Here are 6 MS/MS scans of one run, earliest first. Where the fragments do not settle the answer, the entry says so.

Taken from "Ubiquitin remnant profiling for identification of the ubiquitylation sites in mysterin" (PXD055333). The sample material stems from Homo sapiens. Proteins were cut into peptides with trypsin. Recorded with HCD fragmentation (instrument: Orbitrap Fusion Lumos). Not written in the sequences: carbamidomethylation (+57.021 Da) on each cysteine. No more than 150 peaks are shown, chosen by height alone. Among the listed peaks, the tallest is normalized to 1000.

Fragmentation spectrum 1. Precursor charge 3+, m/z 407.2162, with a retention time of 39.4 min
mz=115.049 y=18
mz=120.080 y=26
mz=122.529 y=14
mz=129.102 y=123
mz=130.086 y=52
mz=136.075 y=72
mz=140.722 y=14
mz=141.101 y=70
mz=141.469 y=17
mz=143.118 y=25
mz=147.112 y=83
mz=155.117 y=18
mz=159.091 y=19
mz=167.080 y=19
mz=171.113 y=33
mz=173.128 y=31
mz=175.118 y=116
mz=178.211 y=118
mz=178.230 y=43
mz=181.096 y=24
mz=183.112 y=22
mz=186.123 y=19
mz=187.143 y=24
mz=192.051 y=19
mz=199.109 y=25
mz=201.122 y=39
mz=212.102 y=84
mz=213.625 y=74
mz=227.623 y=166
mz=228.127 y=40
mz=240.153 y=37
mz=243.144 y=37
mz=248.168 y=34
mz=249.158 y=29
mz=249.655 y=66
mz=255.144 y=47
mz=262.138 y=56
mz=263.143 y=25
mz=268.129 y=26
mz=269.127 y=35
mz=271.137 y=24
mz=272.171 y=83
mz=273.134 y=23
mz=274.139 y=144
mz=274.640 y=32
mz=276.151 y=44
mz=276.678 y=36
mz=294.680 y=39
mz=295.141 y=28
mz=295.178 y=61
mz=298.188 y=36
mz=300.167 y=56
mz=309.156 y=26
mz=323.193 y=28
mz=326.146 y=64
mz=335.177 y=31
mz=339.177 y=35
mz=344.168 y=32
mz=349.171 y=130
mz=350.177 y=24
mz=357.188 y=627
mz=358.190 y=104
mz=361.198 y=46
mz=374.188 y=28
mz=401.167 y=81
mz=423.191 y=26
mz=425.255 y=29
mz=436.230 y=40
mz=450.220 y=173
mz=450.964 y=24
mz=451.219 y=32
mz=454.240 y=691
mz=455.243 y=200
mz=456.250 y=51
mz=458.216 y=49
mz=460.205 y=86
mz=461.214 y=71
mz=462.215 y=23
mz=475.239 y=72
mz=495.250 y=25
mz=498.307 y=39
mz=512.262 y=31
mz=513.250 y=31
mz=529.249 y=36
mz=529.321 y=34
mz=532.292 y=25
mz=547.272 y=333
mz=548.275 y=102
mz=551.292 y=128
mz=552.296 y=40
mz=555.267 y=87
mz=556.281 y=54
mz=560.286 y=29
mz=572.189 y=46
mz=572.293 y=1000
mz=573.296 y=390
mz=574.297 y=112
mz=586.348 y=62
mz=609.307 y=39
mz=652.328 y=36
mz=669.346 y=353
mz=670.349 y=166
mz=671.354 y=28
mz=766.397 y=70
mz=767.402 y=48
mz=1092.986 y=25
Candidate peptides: {"K(gg)GGPPPPNWR": "99%"}
Mods: a diglycine remnant of ubiquitin on K1
From protein: Catenin delta-1 (CTNND1, O60716)
Taxon: Homo sapiens
Stretches of unproven order: K1-G2
Explained peaks:
y4 572.293
b4 454.240
b3 357.188
y4 isotope 573.296
y5 669.346
b4 isotope 455.243
b4^2 227.623
y5 isotope 670.349
b5 551.292
y1 175.118
y4 2nd isotope 574.297
b3 isotope 358.190
y4-NH3 555.267
internal PN 212.102
a2 272.171
y3 475.239
y6 766.397
b2 300.167
b4 2nd isotope 456.250
y3-NH3 458.216
y6 isotope 767.402
y2 361.198
b5^2 276.151
b5 isotope 552.296
b4-H2O 436.230
b4^2 isotope 228.127
b3-H2O 339.177
y2-NH3 344.168
y5^2 335.177
y5 2nd isotope 671.354
internal PPN 309.156
immonium W 159.091
internal GG 115.049

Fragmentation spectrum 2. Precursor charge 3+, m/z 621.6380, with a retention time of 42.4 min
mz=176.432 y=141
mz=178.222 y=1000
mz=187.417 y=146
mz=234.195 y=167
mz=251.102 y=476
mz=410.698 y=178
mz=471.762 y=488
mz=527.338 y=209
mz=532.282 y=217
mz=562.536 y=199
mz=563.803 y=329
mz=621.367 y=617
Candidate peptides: {"DYAAQTSPSPK(gg)AGAATGR": "60%", "something else": "40%"}
Explained peaks:
y9^2 471.762
a2 251.102
y11^2 563.803
y6 532.282

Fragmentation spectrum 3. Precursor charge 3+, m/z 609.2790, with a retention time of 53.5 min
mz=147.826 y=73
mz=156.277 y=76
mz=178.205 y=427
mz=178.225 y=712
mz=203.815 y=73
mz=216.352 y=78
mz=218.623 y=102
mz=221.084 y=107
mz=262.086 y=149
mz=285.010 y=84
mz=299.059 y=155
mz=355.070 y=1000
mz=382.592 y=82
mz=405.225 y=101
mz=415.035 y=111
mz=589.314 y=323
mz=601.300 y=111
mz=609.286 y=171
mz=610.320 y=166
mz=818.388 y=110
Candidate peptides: {"TCVFEK(gg)ENDPSVMR": "90%"}
Mods: a diglycine remnant of ubiquitin on K6
From protein: Acetyl-CoA carboxylase 1 (ACACA, Q13085)
Taxon: Homo sapiens
Stretches of unproven order: T1-C2, V3-E7, N8-D9, P10-S11, V12-R14
Explained peaks:
y5 589.314
b2 262.086
y7 818.388
y3 405.225

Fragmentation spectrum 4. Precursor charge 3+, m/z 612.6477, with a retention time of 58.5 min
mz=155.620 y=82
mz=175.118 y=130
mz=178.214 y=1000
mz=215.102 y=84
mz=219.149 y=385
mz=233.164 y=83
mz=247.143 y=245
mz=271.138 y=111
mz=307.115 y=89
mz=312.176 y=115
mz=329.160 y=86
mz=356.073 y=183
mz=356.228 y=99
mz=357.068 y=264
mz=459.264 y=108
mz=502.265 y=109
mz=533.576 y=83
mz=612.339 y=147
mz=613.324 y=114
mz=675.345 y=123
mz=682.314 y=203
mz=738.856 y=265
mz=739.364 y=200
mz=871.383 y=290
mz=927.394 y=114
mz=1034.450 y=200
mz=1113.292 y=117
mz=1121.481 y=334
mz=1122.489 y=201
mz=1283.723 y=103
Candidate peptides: {"VFIIK(gg)SYSEDDIHR": "99%"}
Mods: a diglycine remnant of ubiquitin on K5
Stretches of unproven order: V1-F2, S8-I12
Explained peaks:
a2 219.149
y9 1121.481
y7 871.383
y11^2 738.856
b2 247.143
y10^2 682.314
y9 isotope 1122.489
y8 1034.450
y11^2 isotope 739.364
y1 175.118
y2 312.176
internal IK(gg) 356.228

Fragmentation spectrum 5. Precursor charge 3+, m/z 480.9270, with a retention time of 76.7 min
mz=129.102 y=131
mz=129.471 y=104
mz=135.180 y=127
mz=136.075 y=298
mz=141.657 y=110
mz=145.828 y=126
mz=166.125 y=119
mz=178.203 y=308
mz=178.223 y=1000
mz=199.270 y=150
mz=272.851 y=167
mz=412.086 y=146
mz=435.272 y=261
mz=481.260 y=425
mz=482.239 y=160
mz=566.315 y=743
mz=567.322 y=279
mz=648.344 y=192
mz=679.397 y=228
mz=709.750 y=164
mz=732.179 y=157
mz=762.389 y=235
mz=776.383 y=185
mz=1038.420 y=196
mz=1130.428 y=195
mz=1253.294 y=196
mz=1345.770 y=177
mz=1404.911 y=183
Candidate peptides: {"ADGIK(gg)YIMIFR": "90%"}
Mods: a diglycine remnant of ubiquitin on K5
From protein: Exportin-2 (CSE1L, P55060)
Taxon: Homo sapiens
Stretches of unproven order: A1-Y6, I9-R11
Explained peaks:
y4 566.315
immonium Y 136.075
y4 isotope 567.322
y3 435.272
b6 762.389
y5 679.397

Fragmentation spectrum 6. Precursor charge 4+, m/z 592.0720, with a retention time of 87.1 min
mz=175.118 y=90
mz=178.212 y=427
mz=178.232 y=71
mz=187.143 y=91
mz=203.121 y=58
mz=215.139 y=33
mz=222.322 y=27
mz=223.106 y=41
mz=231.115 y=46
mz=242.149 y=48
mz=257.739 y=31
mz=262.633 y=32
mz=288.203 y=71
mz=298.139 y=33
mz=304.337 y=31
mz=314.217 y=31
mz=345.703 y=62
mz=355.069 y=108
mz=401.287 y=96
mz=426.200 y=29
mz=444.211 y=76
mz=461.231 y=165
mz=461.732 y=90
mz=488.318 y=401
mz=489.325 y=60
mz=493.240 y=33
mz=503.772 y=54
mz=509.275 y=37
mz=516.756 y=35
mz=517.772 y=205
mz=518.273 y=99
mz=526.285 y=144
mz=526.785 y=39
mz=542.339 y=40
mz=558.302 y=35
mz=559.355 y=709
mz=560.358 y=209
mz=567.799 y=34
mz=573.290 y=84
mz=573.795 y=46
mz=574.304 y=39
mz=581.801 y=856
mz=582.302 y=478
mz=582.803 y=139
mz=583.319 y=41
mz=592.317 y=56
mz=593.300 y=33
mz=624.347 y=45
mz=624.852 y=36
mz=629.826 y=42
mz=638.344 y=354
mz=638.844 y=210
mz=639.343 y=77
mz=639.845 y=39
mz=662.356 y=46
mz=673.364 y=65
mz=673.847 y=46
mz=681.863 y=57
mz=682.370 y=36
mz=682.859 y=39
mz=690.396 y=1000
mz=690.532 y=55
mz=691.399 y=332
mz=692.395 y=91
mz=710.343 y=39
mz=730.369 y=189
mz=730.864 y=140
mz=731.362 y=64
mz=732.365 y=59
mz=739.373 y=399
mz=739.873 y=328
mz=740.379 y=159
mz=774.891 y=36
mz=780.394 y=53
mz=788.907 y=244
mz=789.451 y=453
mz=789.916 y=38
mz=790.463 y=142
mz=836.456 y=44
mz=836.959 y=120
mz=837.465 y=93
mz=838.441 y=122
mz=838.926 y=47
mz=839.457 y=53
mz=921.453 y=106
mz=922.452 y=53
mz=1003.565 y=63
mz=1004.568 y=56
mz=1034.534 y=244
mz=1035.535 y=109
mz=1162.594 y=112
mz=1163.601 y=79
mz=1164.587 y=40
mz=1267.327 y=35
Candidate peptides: {"K(gg)VQHQDALQISDVVMASLLR": "99%"}
Mods: a diglycine remnant of ubiquitin on K1
From protein: Importin subunit beta-1 (KPNB1, Q14974)
Taxon: Homo sapiens
Stretches of unproven order: K1-A7
Explained peaks:
y6 690.396
b9^2 581.801
y5 559.355
b9^2 isotope 582.302
y4 488.318
b12^2 739.373
b10^2 638.344
y6 isotope 691.399
b12^2 isotope 739.873
b13^2 788.907
b8 1034.534
b10^2 isotope 638.844
y5 isotope 560.358
b8^2 517.772
b12-H2O^2 730.369
b7^2 461.231
b12^2 2nd isotope 740.379
b9^2 2nd isotope 582.803
b14^2 838.441
b9 1162.594
b8 isotope 1035.535
b7 921.453
b8^2 isotope 518.273
y3 401.287
y1 175.118
b7^2 isotope 461.732
b9-NH3^2 573.290
b9 isotope 1163.601
b10^2 2nd isotope 639.343
internal QISD 444.211
y2 288.203
y6-NH3 673.364
y9 1003.565
y6^2 345.703
y4 isotope 489.325
internal VM-CO 203.121
b11^2 681.863
y9 isotope 1004.568
b7 isotope 922.452
b13-NH3^2 780.394
internal LQ 242.149
b9-NH3^2 isotope 573.795
internal VM 231.115
b10-NH3^2 629.826
b10^2 3rd isotope 639.845
b11^2 isotope 682.370
a2 314.217